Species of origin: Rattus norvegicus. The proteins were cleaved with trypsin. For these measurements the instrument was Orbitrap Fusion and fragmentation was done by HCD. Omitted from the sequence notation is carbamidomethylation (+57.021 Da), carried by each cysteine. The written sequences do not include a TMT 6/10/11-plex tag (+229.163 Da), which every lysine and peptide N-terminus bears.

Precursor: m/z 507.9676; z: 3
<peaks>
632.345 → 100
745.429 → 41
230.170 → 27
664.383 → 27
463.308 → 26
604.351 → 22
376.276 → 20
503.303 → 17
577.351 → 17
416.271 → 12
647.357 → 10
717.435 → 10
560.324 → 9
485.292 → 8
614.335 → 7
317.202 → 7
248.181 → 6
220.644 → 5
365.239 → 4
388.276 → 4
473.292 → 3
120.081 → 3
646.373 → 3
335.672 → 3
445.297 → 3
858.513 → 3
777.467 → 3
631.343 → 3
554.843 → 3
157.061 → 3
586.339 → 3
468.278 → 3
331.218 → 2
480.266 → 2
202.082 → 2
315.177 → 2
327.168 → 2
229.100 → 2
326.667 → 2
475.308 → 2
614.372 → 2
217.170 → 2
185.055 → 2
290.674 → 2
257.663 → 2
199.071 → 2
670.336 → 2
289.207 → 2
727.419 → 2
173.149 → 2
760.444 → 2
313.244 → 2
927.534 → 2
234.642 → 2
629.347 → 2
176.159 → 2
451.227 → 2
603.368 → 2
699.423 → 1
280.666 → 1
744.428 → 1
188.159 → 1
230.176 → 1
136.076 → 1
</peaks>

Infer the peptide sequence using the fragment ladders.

In neutral form, the 3+ precursor at m/z 507.9676 has a mass of 1520.881 Da.

Series: y; read from: C-terminus; start: water plus a proton (19.018):
y1 376.276: +357.258 = K(+229.16)
y2 463.308: +87.032 = S
y3 577.351: +114.043 = N
y4 664.383: +87.032 = S
y5 777.467: +113.084 = L/I
Whole peptide (MH+) minus the last y ion: 744.42 = a stretch of undetermined residues

We read the b series from the N-terminus, starting from a proton (1.007):
b1 317.202: +316.195 = S with the terminal +229.16
b2 416.271: +99.069 = V
b3 503.303: +87.032 = S
b4 632.345: +129.042 = E
b5 745.429: +113.084 = L/I
b6 858.513: +113.084 = L/I

The assignment is SVSELLSNSK, and calculation gives its mass as 1520.882 Da. Telling L from I takes more than these masses.

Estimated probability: 0.99
Ion assignments:
202.082,internal SN
230.170,tag ion
280.666,y3-NH3 2+
289.207,a1
317.202,b1
376.276,y1
388.276,a2
416.271,b2
445.297,y2-H2O
463.308,y2
475.308,a3
485.292,b3-H2O
503.303,b3
560.324,y3-NH3
577.351,y3
604.351,a4
614.335,b4-H2O
632.345,b4
646.373,y4-H2O
647.357,y4-NH3
664.383,y4
717.435,a5
727.419,b5-H2O
745.429,b5
760.444,y5-NH3
777.467,y5
858.513,b6
927.534,b7-H2O